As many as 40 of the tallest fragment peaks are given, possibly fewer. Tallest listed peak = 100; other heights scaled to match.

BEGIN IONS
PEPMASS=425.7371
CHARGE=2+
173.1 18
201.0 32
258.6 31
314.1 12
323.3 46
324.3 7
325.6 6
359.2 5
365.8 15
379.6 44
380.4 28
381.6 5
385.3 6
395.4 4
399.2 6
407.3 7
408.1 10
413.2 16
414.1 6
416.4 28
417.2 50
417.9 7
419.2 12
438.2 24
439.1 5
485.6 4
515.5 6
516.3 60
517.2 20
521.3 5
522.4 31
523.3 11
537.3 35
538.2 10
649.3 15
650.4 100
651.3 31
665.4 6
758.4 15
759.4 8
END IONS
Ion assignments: a2 173.1; b2 201.0; b3 314.1; y6²⁺ 325.6; a4 385.3; b4 413.2; b4 M+1 414.1; prec-H2O²⁺ 417.2; y4 438.2; y4 M+1 439.1; y5 537.3; y5 M+1 538.2; y6 650.4; y6 M+1 651.3
Leading candidate: AELVGSFK - 95%
Elemental formula: C39H63N9O12; Calculated monoisotopic mass: 849.4596 Da; Explained intensity: 45%; Backbone bonds with an ion: 3 of 7; Neutral mass: 849.460 Da; Stretches of unproven order: A1-E2, G5-K8

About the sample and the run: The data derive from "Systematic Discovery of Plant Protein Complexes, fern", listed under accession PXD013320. The biological material was derived from Ceratopteris richardii. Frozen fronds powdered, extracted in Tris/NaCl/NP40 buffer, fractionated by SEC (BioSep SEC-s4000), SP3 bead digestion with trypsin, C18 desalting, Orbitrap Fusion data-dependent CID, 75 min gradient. Recorded for this sample: run type: fraction series; material: frond extract; extract: native extract, size exclusion chromatography. Cleaved with trypsin. The experiment used Orbitrap Fusion as its mass spectrometer. The fragment scans are low resolution (about ±0.5 m/z).